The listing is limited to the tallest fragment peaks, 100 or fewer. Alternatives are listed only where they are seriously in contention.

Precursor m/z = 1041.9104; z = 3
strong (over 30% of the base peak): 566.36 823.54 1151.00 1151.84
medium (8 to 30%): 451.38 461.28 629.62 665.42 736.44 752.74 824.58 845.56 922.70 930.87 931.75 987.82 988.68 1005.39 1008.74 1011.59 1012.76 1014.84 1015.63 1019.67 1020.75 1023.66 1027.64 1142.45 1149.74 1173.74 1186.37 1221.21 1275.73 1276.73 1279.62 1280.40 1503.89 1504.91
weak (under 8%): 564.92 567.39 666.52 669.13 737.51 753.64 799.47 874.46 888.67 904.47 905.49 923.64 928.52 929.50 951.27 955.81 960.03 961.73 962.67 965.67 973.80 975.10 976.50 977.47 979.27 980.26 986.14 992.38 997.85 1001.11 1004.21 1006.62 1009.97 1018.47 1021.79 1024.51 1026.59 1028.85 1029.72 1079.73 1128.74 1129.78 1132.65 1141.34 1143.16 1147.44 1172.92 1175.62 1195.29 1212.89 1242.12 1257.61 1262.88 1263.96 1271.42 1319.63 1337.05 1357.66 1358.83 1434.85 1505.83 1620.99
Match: (+304.21)-GVPQIEVTFDIDAN(+0.98)GILNVSAVDK(+304.21)
Confidence in the match: 95%
Modifications: a TMTpro tag on the N-terminus, deamidation on N14 and a TMTpro tag on K24 | Theoretical neutral mass: 3122.6996 Da | Matched intensity: 45% | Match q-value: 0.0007 | From protein: Heat shock cognate 71 kDa protein (HSPA8, P11142) | Species: Homo sapiens | Measured neutral mass: 3122.709 Da | Residues whose order the peaks leave open: G1-V2, P3-I5, D10-I11, D12-A13, N14-G15, L17-V19
Fragment ions:
b19++	1151.00
y5	823.54
y2	566.36
b15++	931.75
y8	1149.74
b21-H2O++	1221.21
y3	665.42
y1	451.38
y5 isotope	824.58
y4	736.44
y6 or b15-H2O++	922.70
b19-H2O++	1142.45
b22++	1279.62
y7-NH3	1019.67
b13++	845.56
b2	461.28
b7	1027.64
b9	1275.73
b11 isotope	1504.91
b11	1503.89
b9 isotope	1276.73
b5	799.47
b6	928.52
b8	1128.74
y9	1262.88
y3 isotope	666.52
y4 isotope	737.51
b8 isotope	1129.78
y11	1434.85
y2 isotope	567.39
y9 isotope	1263.96
b6 isotope	929.50
y13	1620.99

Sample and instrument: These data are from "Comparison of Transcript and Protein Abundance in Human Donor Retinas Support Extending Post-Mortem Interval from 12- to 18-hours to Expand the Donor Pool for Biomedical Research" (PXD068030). Material from Homo sapiens was analysed. Retina punches were lysed in SDS/TEAB by bead beating and sonication, then S-Trap trypsin digested and TMTpro 16-plex labelled. The mixture was split into 20 online high-pH fractions, then run on low-pH 140-min RP LC on an Orbitrap Eclipse with SPS-MS3. The sample: material: retina (macular punch inferior to fovea); mixed in multiplex: post-mortem interval 12 h and 18 h, 7 donors; fraction: high pH fraction 29% acetonitrile. Proteins were digested with trypsin. The measurements used Orbitrap Eclipse as the mass spectrometer and CID for fragmentation. Expect fragment mass errors of up to 0.5 m/z.